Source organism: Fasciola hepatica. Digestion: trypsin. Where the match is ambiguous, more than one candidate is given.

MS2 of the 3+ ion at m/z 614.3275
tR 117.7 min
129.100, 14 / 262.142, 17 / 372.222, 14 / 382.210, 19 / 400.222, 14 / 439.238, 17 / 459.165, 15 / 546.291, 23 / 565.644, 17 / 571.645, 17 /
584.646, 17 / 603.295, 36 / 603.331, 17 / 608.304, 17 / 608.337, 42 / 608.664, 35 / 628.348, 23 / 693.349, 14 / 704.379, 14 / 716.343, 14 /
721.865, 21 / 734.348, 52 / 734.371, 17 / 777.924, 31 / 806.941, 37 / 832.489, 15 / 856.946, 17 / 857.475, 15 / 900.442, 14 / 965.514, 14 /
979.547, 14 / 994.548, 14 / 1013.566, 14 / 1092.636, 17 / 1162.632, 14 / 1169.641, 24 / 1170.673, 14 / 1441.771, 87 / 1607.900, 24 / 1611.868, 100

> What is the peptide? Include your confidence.
AGTGLGEYLFDKLTLKD (0.99)

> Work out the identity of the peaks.
  262.142 y2
  382.210 b5-H2O
  400.222 b5
  439.238 b6-H2O
  571.645 y15+++
  608.664 p-NH3+++
  628.348 y10++
  777.924 y13++
  832.489 y7
  856.946 y15++
  979.547 y8
  1092.636 y9
  1441.771 y12
  1611.868 y14